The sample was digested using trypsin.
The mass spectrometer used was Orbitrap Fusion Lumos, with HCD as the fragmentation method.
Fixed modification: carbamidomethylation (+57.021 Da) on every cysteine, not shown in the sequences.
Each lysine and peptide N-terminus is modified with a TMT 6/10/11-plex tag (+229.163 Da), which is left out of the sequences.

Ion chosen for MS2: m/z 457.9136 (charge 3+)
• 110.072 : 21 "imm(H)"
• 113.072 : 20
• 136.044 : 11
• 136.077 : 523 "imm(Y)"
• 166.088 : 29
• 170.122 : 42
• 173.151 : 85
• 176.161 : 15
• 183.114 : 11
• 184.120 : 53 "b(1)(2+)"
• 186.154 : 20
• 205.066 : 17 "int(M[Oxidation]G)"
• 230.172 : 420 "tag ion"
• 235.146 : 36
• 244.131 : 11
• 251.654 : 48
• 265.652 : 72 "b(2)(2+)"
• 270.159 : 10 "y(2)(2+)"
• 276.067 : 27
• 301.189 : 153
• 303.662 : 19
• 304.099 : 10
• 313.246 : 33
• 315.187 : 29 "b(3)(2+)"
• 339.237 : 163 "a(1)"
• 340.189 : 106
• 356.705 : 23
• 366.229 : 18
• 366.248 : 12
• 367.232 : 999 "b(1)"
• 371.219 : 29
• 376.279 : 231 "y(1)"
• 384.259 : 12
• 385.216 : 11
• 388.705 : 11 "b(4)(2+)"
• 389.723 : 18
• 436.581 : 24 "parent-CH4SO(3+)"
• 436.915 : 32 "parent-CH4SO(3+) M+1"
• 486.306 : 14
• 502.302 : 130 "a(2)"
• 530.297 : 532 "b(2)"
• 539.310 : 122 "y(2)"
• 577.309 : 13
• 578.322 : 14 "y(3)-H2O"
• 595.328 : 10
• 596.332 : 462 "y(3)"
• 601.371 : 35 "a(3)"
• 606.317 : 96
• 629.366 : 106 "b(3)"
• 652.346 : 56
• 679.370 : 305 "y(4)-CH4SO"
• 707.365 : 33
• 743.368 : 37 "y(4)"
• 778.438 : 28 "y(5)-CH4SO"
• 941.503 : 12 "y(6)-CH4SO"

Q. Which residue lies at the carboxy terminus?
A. Lysine (K)

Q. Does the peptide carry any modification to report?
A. Yes, as follows: oxidation on M4 and dioxidation on M6.

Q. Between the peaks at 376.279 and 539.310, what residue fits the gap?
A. The difference is 163.031, which corresponds to methionine (M) with dioxidation, residue mass 163.030.

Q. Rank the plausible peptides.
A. HYVM[Oxidation]GM[Dioxidation]K
Chance of being right: 90%

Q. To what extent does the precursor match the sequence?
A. The calculated value is m/z 457.9104, and the resulting error is +7.1 ppm.

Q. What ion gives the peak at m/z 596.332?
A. m/z: 596.332 | Ion: y(3) | Description: the last 3 residues (GMK), charge 1+

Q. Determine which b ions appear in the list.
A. b1, b2, b3 and b4.

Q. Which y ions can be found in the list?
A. y1, y2, y3 and y4.